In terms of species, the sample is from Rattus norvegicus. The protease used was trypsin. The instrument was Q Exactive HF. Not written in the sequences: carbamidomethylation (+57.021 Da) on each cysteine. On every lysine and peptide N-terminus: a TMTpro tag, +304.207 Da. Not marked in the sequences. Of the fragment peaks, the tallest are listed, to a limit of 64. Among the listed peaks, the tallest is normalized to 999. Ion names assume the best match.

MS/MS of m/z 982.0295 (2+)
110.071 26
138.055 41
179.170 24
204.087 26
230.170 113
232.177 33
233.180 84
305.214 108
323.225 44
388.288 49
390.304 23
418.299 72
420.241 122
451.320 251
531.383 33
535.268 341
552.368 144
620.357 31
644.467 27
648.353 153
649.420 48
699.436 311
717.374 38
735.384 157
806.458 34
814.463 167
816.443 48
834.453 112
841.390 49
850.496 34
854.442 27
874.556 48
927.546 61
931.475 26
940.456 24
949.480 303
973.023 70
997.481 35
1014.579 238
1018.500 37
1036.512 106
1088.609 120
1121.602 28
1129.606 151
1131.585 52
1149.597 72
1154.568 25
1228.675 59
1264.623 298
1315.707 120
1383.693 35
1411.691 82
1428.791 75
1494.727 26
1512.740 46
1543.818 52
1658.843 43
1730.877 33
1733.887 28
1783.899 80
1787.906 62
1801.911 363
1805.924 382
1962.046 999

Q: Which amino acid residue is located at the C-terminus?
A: Residue: lysine (K).

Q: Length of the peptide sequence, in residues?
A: A total of 12 residues.

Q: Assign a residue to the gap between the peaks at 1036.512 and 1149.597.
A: Observed 113.085, residue mass 113.084, matched to leucine or isoleucine (L/I).

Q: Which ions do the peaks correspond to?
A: 451.320 (y1) | 552.368 (y2) | 699.436 (y3) | 814.463 (y4) | 927.546 (y5) | 1014.579 (y6) | 1129.606 (y7) | 1228.675 (y8) | 1315.707 (y9) | 1428.791 (y10) | 1543.818 (y11) | 420.241 (b1) | 535.268 (b2) | 648.353 (b3) | 735.384 (b4) | 834.453 (b5) | 949.480 (b6) | 1036.512 (b7) | 1149.597 (b8) | 1264.623 (b9) | 1411.691 (b10) | 1512.740 (b11) | 717.374 (b4-H2O) | 816.443 (b5-H2O) | 931.475 (b6-H2O) | 1018.500 (b7-H2O) | 1131.585 (b8-H2O) | 1494.727 (b11-H2O) | 620.357 (a3) | 806.458 (a5) | 1121.602 (a8) | 1383.693 (a10) | 973.023 (precursor-H2O++) | 305.214 (intact tag)

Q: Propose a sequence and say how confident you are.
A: DDISVDSLDFTK
Posterior probability: 99%
Also possible: none close

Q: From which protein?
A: Serine/threonine-protein phosphatase 2A 55 kDa regulatory subunit B gamma isoform (Ppp2r2c, P97888), residues 402 to 413.